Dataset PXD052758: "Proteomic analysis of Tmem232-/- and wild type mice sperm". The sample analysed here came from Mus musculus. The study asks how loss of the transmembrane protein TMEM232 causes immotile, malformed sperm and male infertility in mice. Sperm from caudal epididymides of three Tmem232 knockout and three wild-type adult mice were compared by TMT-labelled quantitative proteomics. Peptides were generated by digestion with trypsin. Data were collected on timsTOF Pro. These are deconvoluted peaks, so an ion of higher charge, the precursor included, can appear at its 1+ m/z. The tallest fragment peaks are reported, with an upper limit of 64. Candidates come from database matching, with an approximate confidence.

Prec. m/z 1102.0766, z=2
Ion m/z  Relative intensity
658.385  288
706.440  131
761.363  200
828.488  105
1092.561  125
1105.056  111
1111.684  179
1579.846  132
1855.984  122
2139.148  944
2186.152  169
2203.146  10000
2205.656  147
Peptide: M(+15.99)TVYLHSEN(+0.98)GILGLGPFPLK, probability 0.85; else something unlisted, probability 0.15
Modified residues: oxidation on M1 and deamidation on N9; Formula: C102H159N23O29S; Theoretical neutral mass: 2202.1395 Da; Precursor error: -0.4 ppm; Bonds covered: 6 of 19; Observed mass: 2202.139 Da; Residues the ladder does not order: M1-V3, Y4-L5, S7-N9, G10-L12, G13-L14, G15-K20
Peak assignments:
mz,ion
658.385,y6
828.488,y8 +GL
1111.684,y11 +GIL
1579.846,y15
1855.984,y17 +YL
761.363,b6
2203.146,precursor